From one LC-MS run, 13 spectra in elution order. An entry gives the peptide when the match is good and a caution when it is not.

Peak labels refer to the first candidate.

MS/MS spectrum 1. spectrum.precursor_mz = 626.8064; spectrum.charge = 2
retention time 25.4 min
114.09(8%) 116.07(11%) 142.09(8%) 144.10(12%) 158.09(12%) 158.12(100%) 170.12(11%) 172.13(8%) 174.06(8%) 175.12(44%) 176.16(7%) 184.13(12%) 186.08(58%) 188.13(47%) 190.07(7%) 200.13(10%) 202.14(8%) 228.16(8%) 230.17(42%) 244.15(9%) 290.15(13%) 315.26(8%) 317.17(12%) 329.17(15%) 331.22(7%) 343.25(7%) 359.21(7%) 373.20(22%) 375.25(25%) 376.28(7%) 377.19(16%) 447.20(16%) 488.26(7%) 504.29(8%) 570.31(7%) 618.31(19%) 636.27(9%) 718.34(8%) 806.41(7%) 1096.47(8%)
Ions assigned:
- y1, 175.12
- b1, 359.21
- b2, 488.26
- b4, 718.34
- y1-NH3, 158.09
- y3-NH3, 447.20
- a1, 331.22
- tag ion, 230.17
Leading candidate: (tmt)-EETEAW(diox)AR [high, 90%]
Chemical formula: C50[13C]4H82N13[15N]O20 | Calculated monoisotopic mass: 1251.5934 Da | Cleavages seen: 4 of 7 | Protein's organism: Mus musculus | Measured neutral mass: 1251.598 Da | Residues the ladder does not order: T3-E4, A5-A7

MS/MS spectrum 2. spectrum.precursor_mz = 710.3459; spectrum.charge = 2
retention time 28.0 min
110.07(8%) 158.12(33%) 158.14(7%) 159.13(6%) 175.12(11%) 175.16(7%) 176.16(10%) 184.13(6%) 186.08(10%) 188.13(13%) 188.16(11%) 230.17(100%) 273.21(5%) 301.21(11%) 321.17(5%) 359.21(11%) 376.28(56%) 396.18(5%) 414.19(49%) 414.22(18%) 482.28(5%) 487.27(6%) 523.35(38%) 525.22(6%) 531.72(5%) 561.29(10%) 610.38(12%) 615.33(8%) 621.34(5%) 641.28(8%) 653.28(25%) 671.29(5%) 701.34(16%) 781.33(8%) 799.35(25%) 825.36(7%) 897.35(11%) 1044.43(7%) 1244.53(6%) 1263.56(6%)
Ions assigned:
- y1, 376.28
- y2, 523.35
- b1, 359.21
- b2, 487.27
- b3, 615.33
- b5, 897.35
- y3-NH3, 621.34
- precursor-H2O²⁺, 701.34
- tag ion, 230.17
Leading candidate: (tmt)-EQQEDFK(tmt), carrying a calcium ion in place of two protons (+37.947 Da) at an undetermined site [high, 90%]
Protein's organism: Mus musculus | Measured neutral mass: 1418.677 Da

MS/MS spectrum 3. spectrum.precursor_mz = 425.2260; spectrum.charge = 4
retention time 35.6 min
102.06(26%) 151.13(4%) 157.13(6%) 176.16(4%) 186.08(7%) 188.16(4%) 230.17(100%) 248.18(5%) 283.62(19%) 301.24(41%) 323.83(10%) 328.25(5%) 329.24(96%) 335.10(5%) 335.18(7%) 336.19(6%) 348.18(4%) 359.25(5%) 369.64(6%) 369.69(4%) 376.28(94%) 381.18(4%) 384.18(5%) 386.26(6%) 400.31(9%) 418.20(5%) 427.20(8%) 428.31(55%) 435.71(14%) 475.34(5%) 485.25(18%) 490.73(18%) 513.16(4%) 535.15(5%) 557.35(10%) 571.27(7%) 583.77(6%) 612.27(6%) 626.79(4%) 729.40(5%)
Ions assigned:
- y1, 376.28
- y2, 475.34
- y6²⁺, 435.71
- y7²⁺, 485.25
- y9²⁺, 571.27
- b1, 329.24
- b2, 428.31
- b3, 557.35
- b5, 729.40
- y1-NH3, 359.25
- y5-H2O²⁺, 369.69
- y6-NH3²⁺, 427.20
- y10-H2O²⁺, 626.79
- a1, 301.24
- a2, 400.31
- E immonium, 102.06
- tag ion, 230.17
Leading candidate: (tmt)-VVEGDVNEGGVK(tmt), carrying a calcium ion in place of two protons (+37.947 Da) at an undetermined site [high, 90%]
Protein's organism: Mus musculus | Measured neutral mass: 1696.875 Da

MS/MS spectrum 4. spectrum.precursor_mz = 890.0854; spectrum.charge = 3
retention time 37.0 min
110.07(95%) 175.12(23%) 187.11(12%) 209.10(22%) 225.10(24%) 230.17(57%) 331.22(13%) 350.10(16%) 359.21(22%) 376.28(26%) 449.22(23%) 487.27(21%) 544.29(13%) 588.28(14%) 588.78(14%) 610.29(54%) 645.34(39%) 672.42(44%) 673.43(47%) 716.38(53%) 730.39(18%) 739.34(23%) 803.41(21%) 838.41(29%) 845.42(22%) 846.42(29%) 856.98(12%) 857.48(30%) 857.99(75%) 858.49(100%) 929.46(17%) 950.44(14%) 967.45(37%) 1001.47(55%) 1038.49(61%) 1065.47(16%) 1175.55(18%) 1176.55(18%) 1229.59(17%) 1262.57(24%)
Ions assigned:
- y1, 175.12
- y5, 610.29
- y6, 739.34
- y7, 838.41
- y8, 967.45
- y9, 1038.49
- y10, 1175.55
- y10²⁺, 588.28
- y11, 1262.57
- b1, 359.21
- b2, 487.27
- b3, 544.29
- b4, 645.34
- b5, 716.38
- b6, 803.41
- b7, 950.44
- b8, 1065.47
- y3-NH3, 449.22
- b8-CH4SO, 1001.47
- b10-CH4SO, 1229.59
- a1, 331.22
- int. HA, 209.10
- int. SH, 225.10
- int. SM(ox)D, 350.10
- H immonium, 110.07
- tag ion, 230.17
- y10²⁺ isotope, 588.78
- y10 isotope, 1176.55
Leading candidate: (tmt)-EQGTASM(ox)DVELSHAEVEGSW(kyn)TR [high, 85%]
Chemical formula: C107[13C]4H175N30[15N]O43S | Calculated monoisotopic mass: 2667.2285 Da | Cleavages seen: 16 of 21 | Protein's organism: Mus musculus | Measured neutral mass: 2667.234 Da | Residues the ladder does not order: V9-L11, G18-T21

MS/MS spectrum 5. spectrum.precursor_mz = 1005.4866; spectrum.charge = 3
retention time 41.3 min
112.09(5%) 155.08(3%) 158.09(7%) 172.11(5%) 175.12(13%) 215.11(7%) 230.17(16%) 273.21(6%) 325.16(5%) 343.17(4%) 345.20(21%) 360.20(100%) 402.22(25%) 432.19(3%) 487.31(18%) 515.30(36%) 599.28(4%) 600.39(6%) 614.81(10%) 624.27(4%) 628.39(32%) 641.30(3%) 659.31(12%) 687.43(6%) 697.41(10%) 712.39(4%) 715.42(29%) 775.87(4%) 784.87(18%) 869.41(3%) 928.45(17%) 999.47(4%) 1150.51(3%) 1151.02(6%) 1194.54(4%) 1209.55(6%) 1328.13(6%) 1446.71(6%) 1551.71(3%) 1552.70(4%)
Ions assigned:
- y1, 175.12
- y4, 360.20
- y7, 659.31
- y10, 928.45
- y13²⁺, 614.81
- y17²⁺, 784.87
- y24²⁺, 1150.51
- b1, 345.20
- b2, 402.22
- b3, 515.30
- b4, 628.39
- b5, 715.42
- b12, 1446.71
- b25²⁺, 1328.13
- y1-NH3, 158.09
- y2-NH3, 215.11
- y4-NH3, 343.17
- y7-H2O, 641.30
- y17-NH3, 1551.71
- y17-H2O²⁺, 775.87
- b5-H2O, 697.41
- a3, 487.31
- a4, 600.39
- a5, 687.43
- precursor-H2O³⁺, 999.47
- int. PG, 155.08
- int. PGSW(kyn), 432.19
- R-NH3 immonium, 112.09
- tag ion, 230.17
- y24²⁺ isotope, 1151.02
- y17-NH3 isotope, 1552.70
Leading candidate: (tmt)-DGLLSPGSW(kyn)NGEPGGEGSRPATPSDGAGR [very low, 35%]
Measured neutral mass: 3013.438 Da

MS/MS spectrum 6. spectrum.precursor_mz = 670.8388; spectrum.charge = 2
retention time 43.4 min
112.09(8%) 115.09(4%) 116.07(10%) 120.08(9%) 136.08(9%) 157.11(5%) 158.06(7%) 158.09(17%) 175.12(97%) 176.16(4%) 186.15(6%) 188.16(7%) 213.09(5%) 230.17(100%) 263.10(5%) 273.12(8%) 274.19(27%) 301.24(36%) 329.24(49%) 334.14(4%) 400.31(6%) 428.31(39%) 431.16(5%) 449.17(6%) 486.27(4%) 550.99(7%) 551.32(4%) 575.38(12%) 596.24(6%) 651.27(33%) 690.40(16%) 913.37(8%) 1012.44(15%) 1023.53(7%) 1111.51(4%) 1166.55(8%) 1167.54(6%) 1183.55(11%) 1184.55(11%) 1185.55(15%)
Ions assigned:
- y1, 175.12
- y5, 651.27
- y7, 913.37
- y8, 1012.44
- b1, 329.24
- b2, 428.31
- b3, 575.38
- b4, 690.40
- b8, 1166.55
- y1-H2O, 157.11
- y1-NH3, 158.09
- y2-NH3, 273.12
- a1, 301.24
- a2, 400.31
- int. FD, 263.10
- R-NH3 immonium, 112.09
- F immonium, 120.08
- Y immonium, 136.08
- tag ion, 230.17
Leading candidate: (tmt)-VVFDD(-h2o)TYDR [moderate, 70%] / (tmt)-VVFDDT(-h2o)YDR [very low, 10%] / (tmt)-VVFDDTYD(-h2o)R [very low, 5%]
The peaks do not settle the modification site.
Protein's organism: Mus musculus | Measured neutral mass: 1339.663 Da

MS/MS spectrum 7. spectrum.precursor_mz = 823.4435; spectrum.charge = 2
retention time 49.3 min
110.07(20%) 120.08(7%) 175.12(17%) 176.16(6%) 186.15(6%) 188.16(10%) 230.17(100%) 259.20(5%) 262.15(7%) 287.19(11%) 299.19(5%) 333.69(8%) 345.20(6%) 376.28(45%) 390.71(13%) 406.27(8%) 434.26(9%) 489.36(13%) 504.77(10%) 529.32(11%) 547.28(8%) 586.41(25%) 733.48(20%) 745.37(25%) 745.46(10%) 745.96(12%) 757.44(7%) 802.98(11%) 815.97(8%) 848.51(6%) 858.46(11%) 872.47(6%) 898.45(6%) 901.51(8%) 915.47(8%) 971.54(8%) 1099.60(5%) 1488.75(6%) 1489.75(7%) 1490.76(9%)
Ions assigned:
- y1, 175.12
- y5, 547.28
- y8, 901.51
- b1, 287.19
- b2, 434.26
- b5, 745.37
- b6, 858.46
- b7, 971.54
- b8, 1099.60
- a1, 259.20
- a2, 406.27
- F immonium, 120.08
- tag ion, 230.17
Leading candidate: (tmt)-GFVD(-h2o)DIIQPSSTR [low, 45%] / (tmt)-GFVDD(-h2o)IIQPSSTR [low, 45%]
The peaks do not settle the modification site.
Protein's organism: Mus musculus | Measured neutral mass: 1644.872 Da

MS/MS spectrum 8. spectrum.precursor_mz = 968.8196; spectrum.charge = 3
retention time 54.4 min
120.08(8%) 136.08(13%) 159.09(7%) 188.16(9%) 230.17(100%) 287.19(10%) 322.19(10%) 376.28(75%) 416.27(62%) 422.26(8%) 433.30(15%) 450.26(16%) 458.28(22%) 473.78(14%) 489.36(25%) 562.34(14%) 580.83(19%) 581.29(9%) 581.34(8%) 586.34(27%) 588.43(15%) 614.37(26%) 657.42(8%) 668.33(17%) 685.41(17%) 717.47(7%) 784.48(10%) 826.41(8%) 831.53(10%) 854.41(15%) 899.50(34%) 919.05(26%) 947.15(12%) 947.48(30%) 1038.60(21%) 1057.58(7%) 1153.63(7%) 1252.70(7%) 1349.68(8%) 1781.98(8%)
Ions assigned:
- y1, 376.28
- y2, 433.30
- y3, 562.34
- y5, 831.53
- y5²⁺, 416.27
- y6²⁺, 473.78
- y8²⁺, 580.83
- b1, 287.19
- b2, 450.26
- b4, 668.33
- b5, 854.41
- a2, 422.26
- a5, 826.41
- precursor-CH4SO³⁺, 947.15
- Y immonium, 136.08
- W immonium, 159.09
- tag ion, 230.17
- precursor-CH4SO³⁺ isotope, 947.48
Leading candidate: (tmt)-GYMSWITQGEVM(ox)DVDDLREGK(tmt) via the M+1 peak [very high, 98%]
Chemical formula: C120[13C]8H201N29[15N]2O41S2 | Calculated monoisotopic mass: 2902.4247 Da | Cleavages seen: 10 of 20 | Protein's organism: Mus musculus | Measured neutral mass: 2903.437 Da (M+1 peak) | Residues the ladder does not order: M3-S4, I6-D13, V14-D15, L17-R18

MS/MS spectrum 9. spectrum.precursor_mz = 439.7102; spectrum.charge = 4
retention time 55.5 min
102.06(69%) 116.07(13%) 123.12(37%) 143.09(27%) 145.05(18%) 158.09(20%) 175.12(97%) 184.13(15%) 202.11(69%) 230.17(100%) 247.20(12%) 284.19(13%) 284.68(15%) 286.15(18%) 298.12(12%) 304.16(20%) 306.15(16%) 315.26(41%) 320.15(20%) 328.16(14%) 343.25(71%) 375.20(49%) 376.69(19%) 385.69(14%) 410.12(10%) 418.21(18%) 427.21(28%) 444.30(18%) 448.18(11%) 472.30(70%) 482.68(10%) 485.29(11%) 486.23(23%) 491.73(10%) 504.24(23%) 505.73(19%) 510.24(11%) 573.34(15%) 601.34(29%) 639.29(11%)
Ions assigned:
- y1, 175.12
- y2, 304.16
- y3, 375.20
- y4, 504.24
- b1, 343.25
- b2, 472.30
- b3, 601.34
- y1-NH3, 158.09
- y2-H2O, 286.15
- y4-H2O, 486.23
- y7-H2O²⁺, 448.18
- a1, 315.26
- a2, 444.30
- a3, 573.34
- int. EE(ca)I, 410.12
- E immonium, 102.06
- tag ion, 230.17
Leading candidate: (tmt)-IEELEEEIEAER + a calcium ion in place of two protons (+37.947 Da) (site open) [low, 45%] / (tmt)-IEELEEELEAER with a calcium ion in place of two protons (+37.947 Da); the site is not settled [low, 45%]
The I/L forms fit the peaks equally well.
Measured neutral mass: 1754.812 Da

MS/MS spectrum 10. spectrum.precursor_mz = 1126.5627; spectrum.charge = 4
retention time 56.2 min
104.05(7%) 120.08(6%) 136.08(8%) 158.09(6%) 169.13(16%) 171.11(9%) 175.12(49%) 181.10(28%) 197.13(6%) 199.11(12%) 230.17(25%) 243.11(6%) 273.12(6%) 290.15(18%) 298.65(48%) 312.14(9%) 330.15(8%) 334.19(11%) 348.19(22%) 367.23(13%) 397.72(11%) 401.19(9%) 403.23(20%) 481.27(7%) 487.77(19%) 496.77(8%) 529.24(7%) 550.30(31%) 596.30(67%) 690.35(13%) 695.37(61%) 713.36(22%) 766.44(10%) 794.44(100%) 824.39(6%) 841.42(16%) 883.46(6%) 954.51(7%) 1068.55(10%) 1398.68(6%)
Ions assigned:
- y1, 175.12
- y2, 290.15
- y3, 403.23
- y4, 550.30
- y5, 713.36
- y6, 841.42
- y7, 954.51
- y8, 1068.55
- b1, 367.23
- b2, 481.27
- b3, 596.30
- b3²⁺, 298.65
- b4, 695.37
- b4²⁺, 348.19
- b5, 794.44
- b5²⁺, 397.72
- b7²⁺, 496.77
- b11²⁺, 690.35
- y1-NH3, 158.09
- y2-NH3, 273.12
- y6-NH3, 824.39
- b7-H2O²⁺, 487.77
- a5, 766.44
- int. VP-CO, 169.13
- int. PT-CO, 171.11
- int. PT-H2O, 181.10
- int. VP, 197.13
- int. PT, 199.11
- int. NQ, 243.11
- int. PTM-H2O, 312.14
- int. PTM, 330.15
- int. PTMA, 401.19
- int. PTMAQ, 529.24
- M immonium, 104.05
- F immonium, 120.08
- Y immonium, 136.08
- tag ion, 230.17
Leading candidate: (tmt)-HNDVVPTMAQGVLEYK(tmt)DTYGDDPVSNQNIQYFLDR via the M+3 peak [moderate, 70%] / (tmt)-HNDVVPTMAQGVLEYK(tmt)DTYGDDPVSN(deam)QNIQYFLDR via the M+2 peak [very low, 10%] / (tmt)-HNDVVPTMAQGVLEYK(tmt)DTYGDDPVSNQ(deam)NIQYFLDR via the M+2 peak [very low, 5%]
A deamidated peptide is hard to tell from a heavier isotope of the unmodified one.
Protein's organism: Mus musculus | Measured neutral mass: 4502.222 Da (M+3 peak)

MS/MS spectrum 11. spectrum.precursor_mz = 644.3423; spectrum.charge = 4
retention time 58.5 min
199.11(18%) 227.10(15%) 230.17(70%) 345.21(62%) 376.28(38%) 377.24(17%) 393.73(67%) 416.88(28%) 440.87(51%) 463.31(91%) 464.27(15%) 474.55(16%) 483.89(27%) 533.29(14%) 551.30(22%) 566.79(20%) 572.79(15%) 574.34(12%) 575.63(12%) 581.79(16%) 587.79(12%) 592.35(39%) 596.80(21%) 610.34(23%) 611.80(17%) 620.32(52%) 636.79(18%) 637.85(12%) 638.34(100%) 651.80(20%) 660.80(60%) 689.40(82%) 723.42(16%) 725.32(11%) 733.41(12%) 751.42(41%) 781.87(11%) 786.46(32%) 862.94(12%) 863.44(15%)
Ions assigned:
- y1, 376.28
- y2, 463.31
- y3, 592.35
- y4, 689.40
- y4²⁺, 345.21
- y5, 786.46
- y5²⁺, 393.73
- y13²⁺, 862.94
- b1, 377.24
- b2, 464.27
- b3, 551.30
- b4, 638.34
- b5, 751.42
- y3-H2O, 574.34
- b3-H2O, 533.29
- b4-H2O, 620.32
- b5-H2O, 733.41
- a4, 610.34
- a5, 723.42
- int. PE-CO, 199.11
- int. PE, 227.10
- tag ion, 230.17
- y13²⁺ isotope, 863.44
Leading candidate: (tmt)-FSSSIVGPYDEIILPPESK(tmt), carrying a calcium ion in place of two protons (+37.947 Da) at an undetermined site [high, 90%]
Protein's organism: Mus musculus | Measured neutral mass: 2573.340 Da

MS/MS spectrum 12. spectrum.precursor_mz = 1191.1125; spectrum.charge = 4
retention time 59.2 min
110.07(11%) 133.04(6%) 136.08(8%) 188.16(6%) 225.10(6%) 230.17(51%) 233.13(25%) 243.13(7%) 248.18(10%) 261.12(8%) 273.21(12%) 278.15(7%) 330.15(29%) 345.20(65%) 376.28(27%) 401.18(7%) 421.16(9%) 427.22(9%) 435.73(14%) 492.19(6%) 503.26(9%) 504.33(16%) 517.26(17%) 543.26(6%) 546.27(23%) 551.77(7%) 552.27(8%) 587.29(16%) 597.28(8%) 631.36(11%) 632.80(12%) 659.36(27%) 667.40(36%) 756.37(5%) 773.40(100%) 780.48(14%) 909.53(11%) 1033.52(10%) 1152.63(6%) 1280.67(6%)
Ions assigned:
- y1, 376.28
- y2, 504.33
- y3, 667.40
- y4, 780.48
- y5, 909.53
- y8, 1280.67
- b1, 345.20
- b4, 546.27
- b5, 659.36
- b6, 773.40
- b8, 1033.52
- b6-NH3, 756.37
- a5, 631.36
- int. SH, 225.10
- int. PY-CO, 233.13
- int. IE, 243.13
- int. PY, 261.12
- int. PYC(cam), 421.16
- int. PYC(cam)A, 492.19
- H immonium, 110.07
- C(cam) immonium, 133.04
- Y immonium, 136.08
- tag ion, 230.17
Leading candidate: (tmt)-N(deam)GSGINPYC(cam)ALIEEAYGLDK(tmt)IEFLQSHENQEIYQK(tmt) via the M+2 peak [high, 90%]
Chemical formula: C204[13C]12H331N48[15N]3O67S | Calculated monoisotopic mass: 4758.4096 Da | Cleavages seen: 11 of 34 | Protein's organism: Mus musculus | Measured neutral mass: 4760.421 Da (M+2 peak) | Residues the ladder does not order: G2-G4, P7-Y8, C9-H27, E28-Q30

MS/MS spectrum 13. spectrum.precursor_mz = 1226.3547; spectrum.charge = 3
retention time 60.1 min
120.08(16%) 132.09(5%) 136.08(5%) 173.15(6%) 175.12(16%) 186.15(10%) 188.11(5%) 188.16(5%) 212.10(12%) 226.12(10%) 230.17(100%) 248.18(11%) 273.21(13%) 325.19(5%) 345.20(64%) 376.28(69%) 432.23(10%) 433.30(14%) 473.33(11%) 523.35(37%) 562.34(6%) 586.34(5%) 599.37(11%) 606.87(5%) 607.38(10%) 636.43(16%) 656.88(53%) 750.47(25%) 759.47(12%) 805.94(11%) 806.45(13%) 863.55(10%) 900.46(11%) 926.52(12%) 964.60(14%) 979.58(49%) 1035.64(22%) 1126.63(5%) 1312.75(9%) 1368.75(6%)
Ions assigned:
- y1, 376.28
- y2, 523.35
- y3, 636.43
- y4, 750.47
- y5, 863.55
- y6, 964.60
- y7, 1035.64
- b1, 345.20
- b3, 759.47
- b6²⁺, 599.37
- b7, 1312.75
- b7²⁺, 656.88
- b10²⁺, 805.94
- b12²⁺, 926.52
- int. PN, 212.10
- int. PNI, 325.19
- F immonium, 120.08
- tag ion, 230.17
- b10²⁺ isotope, 806.45
Leading candidate: (tmt)-DGK(tmt)PLK(succ)DSPNIQTSFLDNIATLNIFK(tmt) [high, 85%]
Chemical formula: C158[13C]12H273N36[15N]3O50 | Calculated monoisotopic mass: 3676.0332 Da | Cleavages seen: 13 of 25 | Protein's organism: Mus musculus | Measured neutral mass: 3676.042 Da | Residues the ladder does not order: G2-K3, P4-K6, S8-N10, I11-Q12, T13-I19

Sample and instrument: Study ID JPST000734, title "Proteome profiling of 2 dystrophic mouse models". Sample species: Mus musculus. Peptides were produced with trypsin as the protease. Fragmentation: HCD; instrument: Q Exactive.